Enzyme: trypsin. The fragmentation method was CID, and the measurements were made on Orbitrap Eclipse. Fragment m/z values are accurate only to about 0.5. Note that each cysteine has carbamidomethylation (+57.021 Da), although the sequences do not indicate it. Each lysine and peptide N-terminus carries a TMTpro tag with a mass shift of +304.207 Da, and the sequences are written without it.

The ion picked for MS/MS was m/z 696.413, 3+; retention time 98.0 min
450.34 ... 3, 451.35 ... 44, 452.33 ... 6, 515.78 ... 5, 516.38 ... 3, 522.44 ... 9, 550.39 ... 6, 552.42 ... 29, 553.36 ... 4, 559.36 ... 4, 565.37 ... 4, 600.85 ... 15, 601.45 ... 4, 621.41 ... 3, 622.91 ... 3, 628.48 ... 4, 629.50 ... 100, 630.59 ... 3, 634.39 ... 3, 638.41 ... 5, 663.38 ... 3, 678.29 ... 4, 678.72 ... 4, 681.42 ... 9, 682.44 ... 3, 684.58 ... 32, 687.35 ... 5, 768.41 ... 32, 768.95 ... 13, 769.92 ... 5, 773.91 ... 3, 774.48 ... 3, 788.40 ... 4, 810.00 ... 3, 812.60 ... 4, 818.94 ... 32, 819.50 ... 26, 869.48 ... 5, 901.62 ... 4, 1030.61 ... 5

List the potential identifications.
GVDIVIESTGIFTK, probability 99%

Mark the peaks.
451.35 → y1+
552.42 → y2+
812.60 → y4+
869.48 → y5+
901.62 → b6+
1030.61 → b7+
638.41 → b10++
768.41 → b12++
818.94 → b13++
681.42 → y3-H2O+
550.39 → b8-H2O++
600.85 → b9-H2O++
629.50 → b10-H2O++
810.00 → b13-H2O++
452.33 → y1+ M+1
553.36 → y2+ M+1

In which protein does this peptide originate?
NAD-dependent glyceraldehyde-3-phosphate dehydrogenase (KY5_1871c, A0A291Q5A1), residues 90 to 103; it is shared, with other genes numbering 1.

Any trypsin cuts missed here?
Zero missed sites.

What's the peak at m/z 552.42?
The peak at m/z 552.42 is the ion y2+, which here means the last 2 residues (TK), charge 1+.

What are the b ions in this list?
b6, b7, b10, b12 and b13.